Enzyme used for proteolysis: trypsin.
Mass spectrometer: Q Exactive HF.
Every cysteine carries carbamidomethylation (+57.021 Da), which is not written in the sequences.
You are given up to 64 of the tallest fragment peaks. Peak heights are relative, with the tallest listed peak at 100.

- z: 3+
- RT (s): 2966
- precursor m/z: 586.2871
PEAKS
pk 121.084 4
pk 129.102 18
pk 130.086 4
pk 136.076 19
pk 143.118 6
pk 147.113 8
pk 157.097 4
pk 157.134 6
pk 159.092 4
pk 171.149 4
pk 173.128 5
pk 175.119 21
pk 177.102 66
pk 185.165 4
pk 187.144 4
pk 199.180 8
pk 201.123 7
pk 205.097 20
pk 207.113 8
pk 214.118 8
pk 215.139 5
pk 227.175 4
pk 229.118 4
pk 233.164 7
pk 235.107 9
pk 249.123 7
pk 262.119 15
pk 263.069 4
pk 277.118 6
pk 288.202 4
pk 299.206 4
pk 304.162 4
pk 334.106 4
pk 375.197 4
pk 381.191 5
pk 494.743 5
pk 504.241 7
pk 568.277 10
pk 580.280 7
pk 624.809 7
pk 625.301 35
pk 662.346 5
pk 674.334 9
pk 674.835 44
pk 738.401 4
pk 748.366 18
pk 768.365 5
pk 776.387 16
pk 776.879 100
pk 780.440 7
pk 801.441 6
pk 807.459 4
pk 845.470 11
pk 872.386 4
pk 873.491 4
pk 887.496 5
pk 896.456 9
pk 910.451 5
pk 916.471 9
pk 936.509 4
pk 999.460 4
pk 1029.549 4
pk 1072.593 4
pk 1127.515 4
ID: GFGFVNFVNREDAER (high, 99%)
Modifications: none; Calculated mass: 1755.8329 Da; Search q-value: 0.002; Order not shown by the fragments: G1-F2, V8-D12
Fragment ions: 175.119 is y1, 177.102 is a2, 205.097 is b2, 214.118 is int. VN, 262.119 is b3, 304.162 is y2, 375.197 is y3, 494.743 is y8 2+, 568.277 is y9 2+, 580.280 is precursor-H2O 3+, 625.301 is y10 2+, 674.835 is y11 2+, 748.366 is y12 2+, 768.365 is y13-NH3 2+, 776.879 is y13 2+, 872.386 is y7-NH3